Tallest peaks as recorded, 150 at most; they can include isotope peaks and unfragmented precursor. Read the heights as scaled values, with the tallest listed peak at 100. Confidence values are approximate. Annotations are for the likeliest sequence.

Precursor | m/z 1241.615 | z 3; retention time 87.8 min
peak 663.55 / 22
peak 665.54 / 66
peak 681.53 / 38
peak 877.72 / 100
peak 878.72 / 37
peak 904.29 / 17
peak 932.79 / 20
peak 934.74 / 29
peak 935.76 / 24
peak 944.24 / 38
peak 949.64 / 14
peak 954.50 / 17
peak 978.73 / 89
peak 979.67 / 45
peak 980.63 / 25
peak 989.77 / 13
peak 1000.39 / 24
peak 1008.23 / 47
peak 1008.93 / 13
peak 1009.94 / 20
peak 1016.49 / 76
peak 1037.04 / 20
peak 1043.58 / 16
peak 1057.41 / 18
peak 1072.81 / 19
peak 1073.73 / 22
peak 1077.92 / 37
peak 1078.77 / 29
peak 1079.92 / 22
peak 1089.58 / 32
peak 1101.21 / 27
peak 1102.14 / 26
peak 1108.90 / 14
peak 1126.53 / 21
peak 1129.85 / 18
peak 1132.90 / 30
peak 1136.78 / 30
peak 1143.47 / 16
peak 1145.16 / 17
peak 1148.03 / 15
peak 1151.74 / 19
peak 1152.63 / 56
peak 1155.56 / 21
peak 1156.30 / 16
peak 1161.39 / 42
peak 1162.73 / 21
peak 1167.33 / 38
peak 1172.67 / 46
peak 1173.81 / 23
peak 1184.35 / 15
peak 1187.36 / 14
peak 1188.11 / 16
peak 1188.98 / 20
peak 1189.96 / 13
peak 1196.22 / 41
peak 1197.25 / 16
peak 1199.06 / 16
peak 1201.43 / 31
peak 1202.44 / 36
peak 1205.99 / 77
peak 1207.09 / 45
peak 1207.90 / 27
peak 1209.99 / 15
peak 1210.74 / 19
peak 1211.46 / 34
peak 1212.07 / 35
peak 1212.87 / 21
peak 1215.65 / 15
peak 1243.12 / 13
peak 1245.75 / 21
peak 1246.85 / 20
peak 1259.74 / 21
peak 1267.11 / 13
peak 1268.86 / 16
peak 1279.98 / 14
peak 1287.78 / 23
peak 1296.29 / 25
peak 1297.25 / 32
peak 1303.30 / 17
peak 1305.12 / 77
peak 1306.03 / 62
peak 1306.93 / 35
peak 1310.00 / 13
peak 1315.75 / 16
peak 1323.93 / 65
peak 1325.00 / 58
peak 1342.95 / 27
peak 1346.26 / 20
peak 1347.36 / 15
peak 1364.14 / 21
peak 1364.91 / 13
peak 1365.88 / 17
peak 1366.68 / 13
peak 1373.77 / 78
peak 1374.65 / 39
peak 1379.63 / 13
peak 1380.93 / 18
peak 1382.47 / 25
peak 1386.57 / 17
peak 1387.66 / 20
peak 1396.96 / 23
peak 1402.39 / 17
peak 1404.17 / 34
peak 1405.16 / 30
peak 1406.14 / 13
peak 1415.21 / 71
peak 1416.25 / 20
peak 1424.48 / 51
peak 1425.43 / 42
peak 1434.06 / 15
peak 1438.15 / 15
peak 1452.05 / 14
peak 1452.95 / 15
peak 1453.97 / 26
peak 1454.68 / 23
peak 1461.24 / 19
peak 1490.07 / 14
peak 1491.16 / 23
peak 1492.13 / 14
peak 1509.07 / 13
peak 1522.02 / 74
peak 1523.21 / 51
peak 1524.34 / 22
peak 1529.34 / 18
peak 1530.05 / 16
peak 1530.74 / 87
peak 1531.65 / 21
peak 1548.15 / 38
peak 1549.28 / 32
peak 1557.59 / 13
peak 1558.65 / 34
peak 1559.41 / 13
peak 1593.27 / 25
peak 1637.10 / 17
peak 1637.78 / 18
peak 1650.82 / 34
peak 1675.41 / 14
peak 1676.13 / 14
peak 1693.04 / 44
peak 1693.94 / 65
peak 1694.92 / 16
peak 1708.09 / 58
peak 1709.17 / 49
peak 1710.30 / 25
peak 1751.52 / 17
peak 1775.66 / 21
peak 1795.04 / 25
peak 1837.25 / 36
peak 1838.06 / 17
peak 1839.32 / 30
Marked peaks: [(665.54, "y5"), (877.72, "y7"), (978.73, "y8"), (1077.92, "y9"), (1205.99, "y10"), (1305.12, "y11"), (1404.17, "y12"), (1491.16, "y13"), (1548.15, "y14"), (1708.09, "y15"), (1837.25, "y16"), (1016.49, "y17(2+)"), (1072.81, "y18(2+)"), (1101.21, "y19(2+)"), (1136.78, "y20(2+)"), (1245.75, "y22(2+)"), (1296.29, "y23(2+)"), (1522.02, "y27(2+)"), (1557.59, "y28(2+)"), (1593.27, "y29(2+)"), (1167.33, "y32(3+)"), (681.53, "b7"), (1380.93, "b13"), (1452.05, "b14"), (1693.04, "b17"), (944.24, "b18(2+)"), (1008.93, "b19(2+)"), (1259.74, "b24(2+)"), (1323.93, "b25(2+)"), (1637.10, "b31(2+)"), (663.55, "b7-H2O"), (1530.05, "b29(2+) or y14-H2O"), (878.72, "y7 isotope"), (979.67, "y8 isotope"), (1078.77, "y9 isotope"), (1207.09, "y10 isotope"), (1306.03, "y11 isotope"), (1405.16, "y12 isotope"), (1452.95, "b14 isotope"), (1492.13, "y13 isotope"), (1549.28, "y14 isotope"), (1709.17, "y15 isotope"), (1838.06, "y16 isotope")]
Rank 1: HSSLNAAHNTVTFAAGLH(cam)EC(cam)GSVVQVTPDTLIYR - 65%; alternatively HSSLNAAHNTVTFAAGLHE(cam)C(cam)GSVVQVTPDTLIYR - 5%; alternatively something unlisted - 30%

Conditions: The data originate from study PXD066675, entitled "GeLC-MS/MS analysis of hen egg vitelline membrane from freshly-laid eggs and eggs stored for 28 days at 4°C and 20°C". Taxonomy: Gallus gallus. The study asks how the proteome of the hen egg vitelline membrane changes during 28 days of egg storage at 4 °C and at 20 °C. Membranes from freshly laid eggs and from stored eggs were pooled (six pools of four eggs per condition) and analysed by label-free GeLC-MS/MS in technical triplicate. Sample conditions: strain: Lohmann Tradition laying hens; material: egg vitelline membrane; time: 28 days storage; treatment: storage at 20 °C. Digested with trypsin. Acquired on LTQ Orbitrap Velos. The fragment scans are low resolution (about ±0.5 m/z).